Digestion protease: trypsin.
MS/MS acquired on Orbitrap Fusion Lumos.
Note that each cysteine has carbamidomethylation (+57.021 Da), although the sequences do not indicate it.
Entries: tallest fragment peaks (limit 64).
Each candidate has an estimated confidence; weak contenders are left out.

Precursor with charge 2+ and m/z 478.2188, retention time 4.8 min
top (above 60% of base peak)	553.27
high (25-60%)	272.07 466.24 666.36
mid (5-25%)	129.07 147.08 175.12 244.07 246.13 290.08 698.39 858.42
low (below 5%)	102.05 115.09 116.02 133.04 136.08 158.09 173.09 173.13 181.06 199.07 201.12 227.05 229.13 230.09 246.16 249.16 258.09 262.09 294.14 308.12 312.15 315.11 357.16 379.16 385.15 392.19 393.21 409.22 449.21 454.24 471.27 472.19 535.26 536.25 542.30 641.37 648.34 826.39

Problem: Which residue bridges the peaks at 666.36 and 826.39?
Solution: Spacing 160.03 -> cysteine (C) with carbamidomethylation, residue mass 160.03.

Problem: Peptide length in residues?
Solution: It has 8 residues.

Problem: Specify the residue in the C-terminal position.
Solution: Arginine, written R.

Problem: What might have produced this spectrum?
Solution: ECISGYAR - confident

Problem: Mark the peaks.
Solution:
  102.05 a1
  133.04 C(cam) immonium
  136.08 Y immonium
  158.09 y1-NH3
  173.13 internal IS-CO
  175.12 y1
  201.12 internal IS
  229.13 y2-NH3
  246.16 y2
  262.09 a2
  272.07 b2-H2O
  290.08 b2
  308.12 internal SGY
  379.16 internal SGYA
  385.15 b3-H2O
  392.19 y3-NH3
  409.22 y3
  449.21 y4-NH3
  466.24 y4
  472.19 b4-H2O
  535.26 y5-H2O
  536.25 y5-NH3
  553.27 y5
  648.34 y6-H2O
  666.36 y6
  826.39 y7

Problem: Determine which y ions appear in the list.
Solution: y1, y2, y3, y4, y5, y6 and y7.

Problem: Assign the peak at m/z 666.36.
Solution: m/z 666.36 = y6; the last 6 residues (ISGYAR), charge 1+.

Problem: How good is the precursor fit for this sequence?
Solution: Theory gives m/z 478.2187; the error is then +0.1 ppm.

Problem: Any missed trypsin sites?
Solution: Missed sites: 0.